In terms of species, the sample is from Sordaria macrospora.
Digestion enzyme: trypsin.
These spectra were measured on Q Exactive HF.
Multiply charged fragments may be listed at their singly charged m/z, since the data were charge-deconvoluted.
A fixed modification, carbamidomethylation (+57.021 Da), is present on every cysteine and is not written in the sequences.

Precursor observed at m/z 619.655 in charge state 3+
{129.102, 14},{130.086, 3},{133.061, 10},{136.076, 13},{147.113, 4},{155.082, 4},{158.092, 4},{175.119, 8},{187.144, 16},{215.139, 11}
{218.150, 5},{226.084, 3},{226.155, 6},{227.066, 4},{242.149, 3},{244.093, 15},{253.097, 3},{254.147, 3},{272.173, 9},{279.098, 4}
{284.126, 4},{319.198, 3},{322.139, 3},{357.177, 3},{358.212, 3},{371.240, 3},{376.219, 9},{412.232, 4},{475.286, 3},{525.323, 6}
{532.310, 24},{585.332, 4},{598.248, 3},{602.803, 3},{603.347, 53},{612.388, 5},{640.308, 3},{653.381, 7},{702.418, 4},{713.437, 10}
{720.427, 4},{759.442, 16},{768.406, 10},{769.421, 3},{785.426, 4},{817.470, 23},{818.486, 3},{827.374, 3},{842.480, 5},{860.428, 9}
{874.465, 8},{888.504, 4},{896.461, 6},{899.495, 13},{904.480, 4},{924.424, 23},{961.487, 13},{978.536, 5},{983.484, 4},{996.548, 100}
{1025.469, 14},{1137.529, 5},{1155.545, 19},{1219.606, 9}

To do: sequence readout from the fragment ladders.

A precursor at m/z 619.655 with charge 3+ means a neutral mass of 1855.943 Da.

Take water plus a proton (19.018) as the start and read the y series from the C-terminus:
y1 147.113: +128.095 = K
y2 218.150: +71.037 = A
y3 319.198: +101.048 = T
y4 376.219: +57.021 = G
y5 475.286: +99.067 = V
y6 532.310: +57.024 = G
y7 603.347: +71.037 = A
y8 702.418: +99.071 = V
y9 759.442: +57.024 = G
y10 874.465: +115.023 = D
y11 961.487: +87.022 = S
From the final y ion to the whole peptide (MH+): 895.46 = an open gap

With a proton (1.007) as the starting point, the b ladder from the N-terminus reads:
b2 226.155: +225.148 = possibly K + P
b3 412.232: +186.077 = W
b4 525.323: +113.091 = L/I
b? 653.381: +128.058 = possibly Q, or A + G
b? 768.406: +115.025 = D
b? 896.461: +128.055 = Q
b? 983.484: +87.023 = S
b? 1155.545: +172.061 = possibly D + G

These singly charged ions give only part of the sequence: <gap 225.148>WL<gap 128.058>DQSDGVAGVGTAK. Mass does not tell L from I, so L stands for either.

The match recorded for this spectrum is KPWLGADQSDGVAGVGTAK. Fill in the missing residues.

KP weighs 225.148, for the gap of 225.148.
GA weighs 128.059, for the gap of 128.058.
Peptide mass: 1855.943 Da (calculated).

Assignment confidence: 0.99
Fragment ions:
129.102: y1-18
130.086: y1-17
147.113: y1
218.150: y2
226.155: b2
242.149: internal LGA
244.093: internal GAD
319.198: y3
357.177: internal LGAD
358.212: y4-18
376.219: y4
412.232: b3
475.286: y5
525.323: b4
532.310: y6
585.332: y7-18
602.803: y13^2
603.347: y7
640.308: internal PWLGAD
653.381: b6
702.418: y8
759.442: y9
768.406: b7
874.465: y10
896.461: b8
961.487: y11
983.484: b9
1137.529: b11-18
1155.545: b11